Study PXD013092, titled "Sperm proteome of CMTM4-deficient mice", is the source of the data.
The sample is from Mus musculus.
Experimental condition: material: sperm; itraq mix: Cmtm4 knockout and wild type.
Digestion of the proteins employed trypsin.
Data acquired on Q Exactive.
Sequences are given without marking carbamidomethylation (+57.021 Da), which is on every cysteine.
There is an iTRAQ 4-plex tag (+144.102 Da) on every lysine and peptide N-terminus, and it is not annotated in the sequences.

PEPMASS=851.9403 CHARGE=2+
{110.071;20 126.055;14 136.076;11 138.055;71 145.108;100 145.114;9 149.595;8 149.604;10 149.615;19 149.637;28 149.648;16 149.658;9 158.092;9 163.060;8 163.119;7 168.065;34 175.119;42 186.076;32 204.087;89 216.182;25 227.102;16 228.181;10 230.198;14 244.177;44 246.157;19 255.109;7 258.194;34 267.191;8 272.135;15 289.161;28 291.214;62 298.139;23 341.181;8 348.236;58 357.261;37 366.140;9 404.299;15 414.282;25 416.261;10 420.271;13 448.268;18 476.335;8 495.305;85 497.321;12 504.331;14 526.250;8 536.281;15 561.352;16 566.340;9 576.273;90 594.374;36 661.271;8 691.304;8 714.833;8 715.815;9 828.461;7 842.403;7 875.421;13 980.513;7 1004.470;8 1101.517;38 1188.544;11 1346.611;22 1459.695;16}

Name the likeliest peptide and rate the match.
VLGTSPEAIDSAENR
Match confidence: 99%

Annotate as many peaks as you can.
{"whole tag": 145.11, "y1-NH3": 158.09, "y1": 175.12, "a1": 216.18, "b1": 244.18, "y2-NH3": 272.14, "y2": 289.16, "internal-PEA": 298.14, "b2": 357.26, "b3": 414.28, "b4-H2O": 497.32, "internal-PEAID": 526.25, "y5": 576.27, "y6": 691.30, "b7": 828.46, "y8": 875.42, "y9": 1004.47, "y10": 1101.52, "y11": 1188.54, "y13": 1346.61, "y14": 1459.70}

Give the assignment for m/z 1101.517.
m/z 1101.517 is identified as y10, representing the last 10 residues (PEAIDSAENR), charge 1+.

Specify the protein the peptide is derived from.
Multifunctional protein CAD (Cad, B2RQC6), residues 1034 to 1048.